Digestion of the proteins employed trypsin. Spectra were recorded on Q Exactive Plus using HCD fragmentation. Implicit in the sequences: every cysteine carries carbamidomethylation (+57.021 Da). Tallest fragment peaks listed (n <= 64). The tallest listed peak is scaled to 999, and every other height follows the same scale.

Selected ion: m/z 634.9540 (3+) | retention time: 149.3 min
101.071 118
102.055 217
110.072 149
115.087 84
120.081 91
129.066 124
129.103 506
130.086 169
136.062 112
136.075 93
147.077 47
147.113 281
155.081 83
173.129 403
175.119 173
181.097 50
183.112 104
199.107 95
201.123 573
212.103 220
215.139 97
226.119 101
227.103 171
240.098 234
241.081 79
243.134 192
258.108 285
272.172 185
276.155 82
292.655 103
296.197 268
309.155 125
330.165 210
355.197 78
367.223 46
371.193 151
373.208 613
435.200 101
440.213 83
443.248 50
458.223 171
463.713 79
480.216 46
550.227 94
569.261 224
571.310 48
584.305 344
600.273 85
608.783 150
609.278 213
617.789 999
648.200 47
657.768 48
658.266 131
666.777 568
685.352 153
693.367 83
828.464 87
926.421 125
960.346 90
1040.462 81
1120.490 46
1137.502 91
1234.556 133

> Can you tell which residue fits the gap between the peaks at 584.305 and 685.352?
The difference is 101.047, which corresponds to threonine (T), residue mass 101.048.

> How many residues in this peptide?
17 amino acid residues.

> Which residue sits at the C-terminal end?
Lysine [K].

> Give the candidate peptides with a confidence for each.
ISLEQPPNGS(ph)DTPNPEK (secure)

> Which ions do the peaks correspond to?
147.113 = y1, 276.155 = y2, 373.208 = y3, 584.305 = y5, 292.655 = y5^2, 685.352 = y6, 666.777 = y12^2, 201.123 = b2, 443.248 = b4, 571.310 = b5, 129.103 = y1-18, 130.086 = y1-17, 355.197 = y3-18, 435.200 = y8-98^2, 926.421 = y9-98, 463.713 = y9-98^2, 1040.462 = y10-98, 569.261 = y11-98^2, 617.789 = y12-98^2, 657.768 = y12-18^2, 658.266 = y12-17^2, 183.112 = b2-18, 296.197 = b3-18, 173.129 = a2, 181.097 = internal TP-18, 199.107 = internal TP, 212.103 = internal PN, 215.139 = internal LE-28, 226.119 = internal QP, 227.103 = internal PE, 240.098 = internal EQ-18, 243.134 = internal LE, 258.108 = internal EQ, 309.155 = internal PPN, 330.165 = internal SLE, 371.193 = internal LEQ, 458.223 = internal SLEQ, 648.200 = internal PPNGS(ph)D, 101.071 = imm. Q, 102.055 = imm. E

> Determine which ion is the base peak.
Ion: y12-98^2. m/z: 617.789. Corresponds to the last 12 residues (PPNGSDTPNPEK), charge 2+ after loss of phosphoric acid.

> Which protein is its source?
Probable ATP-dependent RNA helicase DDX20 (DDX20, Q9UHI6), residues 694 to 710.

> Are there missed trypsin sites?
There are none.